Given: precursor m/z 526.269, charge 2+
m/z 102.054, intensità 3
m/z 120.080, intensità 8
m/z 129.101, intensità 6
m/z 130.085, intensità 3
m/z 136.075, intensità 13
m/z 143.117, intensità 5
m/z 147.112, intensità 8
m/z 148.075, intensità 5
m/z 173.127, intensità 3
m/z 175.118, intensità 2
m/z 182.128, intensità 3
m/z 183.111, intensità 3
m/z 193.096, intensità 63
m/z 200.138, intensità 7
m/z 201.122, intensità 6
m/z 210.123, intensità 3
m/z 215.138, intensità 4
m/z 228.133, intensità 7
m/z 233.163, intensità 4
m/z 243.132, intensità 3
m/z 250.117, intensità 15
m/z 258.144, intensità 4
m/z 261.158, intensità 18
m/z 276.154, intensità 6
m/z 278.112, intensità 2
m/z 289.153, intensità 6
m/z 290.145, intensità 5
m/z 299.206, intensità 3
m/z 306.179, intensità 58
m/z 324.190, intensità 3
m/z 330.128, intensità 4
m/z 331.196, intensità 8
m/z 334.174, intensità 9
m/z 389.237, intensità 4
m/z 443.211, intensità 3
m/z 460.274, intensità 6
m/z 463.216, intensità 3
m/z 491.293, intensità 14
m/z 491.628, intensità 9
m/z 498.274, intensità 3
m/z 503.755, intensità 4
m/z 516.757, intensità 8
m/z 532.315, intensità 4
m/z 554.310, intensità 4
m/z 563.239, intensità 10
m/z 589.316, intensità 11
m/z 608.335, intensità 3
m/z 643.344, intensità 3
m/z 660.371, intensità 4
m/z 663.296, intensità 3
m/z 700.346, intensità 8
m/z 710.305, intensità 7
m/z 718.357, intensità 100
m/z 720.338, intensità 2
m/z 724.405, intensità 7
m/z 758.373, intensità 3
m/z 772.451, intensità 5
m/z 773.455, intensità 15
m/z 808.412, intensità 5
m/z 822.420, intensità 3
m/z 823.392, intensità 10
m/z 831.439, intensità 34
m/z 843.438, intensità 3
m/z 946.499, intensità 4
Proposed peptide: (cam)-YIEEAIEK
Probability correct: 80%
Observed mass: 1050.523 Da
Explained peaks: 102.054 Imm-E; 129.101 y(1)-H2O; 130.085 y(1)-NH3; 136.075 Imm-Y; 147.112 y(1); 193.096 a(1); 215.138 internal IE-CO; 243.132 internal IE; 258.144 y(2)-H2O; 276.154 y(2); 306.179 a(2); 330.128 internal EEA; 334.174 b(2); 389.237 y(3); 443.211 internal IEEA; 460.274 y(4); 463.216 b(3); 589.316 y(5); 663.296 b(5); 700.346 y(6)-H2O; 718.357 y(6); 758.373 b(6)-H2O; 831.439 y(7)

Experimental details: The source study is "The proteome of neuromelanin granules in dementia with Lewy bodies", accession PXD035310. Derived from Homo sapiens. The peptides result from digestion with trypsin. Peptides were fragmented with HCD and the spectra were recorded on Orbitrap Fusion Lumos.